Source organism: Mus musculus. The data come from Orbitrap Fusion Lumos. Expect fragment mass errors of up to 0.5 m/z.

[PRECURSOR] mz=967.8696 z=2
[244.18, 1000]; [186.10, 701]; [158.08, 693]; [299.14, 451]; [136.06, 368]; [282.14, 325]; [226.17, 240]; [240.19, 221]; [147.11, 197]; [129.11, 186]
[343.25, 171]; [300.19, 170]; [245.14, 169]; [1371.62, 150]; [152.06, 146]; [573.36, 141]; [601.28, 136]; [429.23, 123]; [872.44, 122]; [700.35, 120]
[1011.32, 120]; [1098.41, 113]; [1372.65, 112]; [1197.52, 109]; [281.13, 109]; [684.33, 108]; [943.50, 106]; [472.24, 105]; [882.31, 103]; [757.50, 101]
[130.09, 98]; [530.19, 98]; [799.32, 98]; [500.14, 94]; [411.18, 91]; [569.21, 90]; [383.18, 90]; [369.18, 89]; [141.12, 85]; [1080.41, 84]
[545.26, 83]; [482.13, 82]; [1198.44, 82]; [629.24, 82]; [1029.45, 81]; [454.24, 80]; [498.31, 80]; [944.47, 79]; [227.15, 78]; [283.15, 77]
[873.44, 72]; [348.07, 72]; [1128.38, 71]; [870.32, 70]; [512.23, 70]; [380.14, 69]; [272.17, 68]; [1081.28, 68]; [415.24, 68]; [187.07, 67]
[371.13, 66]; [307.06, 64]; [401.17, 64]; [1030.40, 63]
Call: NAIPSDS[+79.9663]EADS[+79.9663]DTEVPK
Est. probability: 0.50
Other candidates: NAIPS[+79.9663]DSEADS[+79.9663]DTEVPK [0.45]
From protein: RNA polymerase-associated protein LEO1 (Leo1, Q5XJE5); Location: 291-307; Protein's organism: Mus musculus; Neutral mass: 1933.725 Da
Assignments (first sequence): 147.11 [y1], 244.18 [y2], 343.25 [y3], 472.24 [y4], 573.36 [y5], 186.10 [b2], 299.14 [b3], 1080.41 [b10], 129.11 [y1-H2O], 226.17 [y2-H2O], 454.24 [y4-H2O], 757.50 [y7-H3PO4], 872.44 [y8-H3PO4], 943.50 [y9-H3PO4], 512.23 [y9-H2O^2+], 281.13 [b3-H2O], 282.14 [b3-NH3], 158.08 [a2], 873.44 [y8-H3PO4 isotope], 944.47 [y9-H3PO4 isotope], 1081.28 [b10 isotope]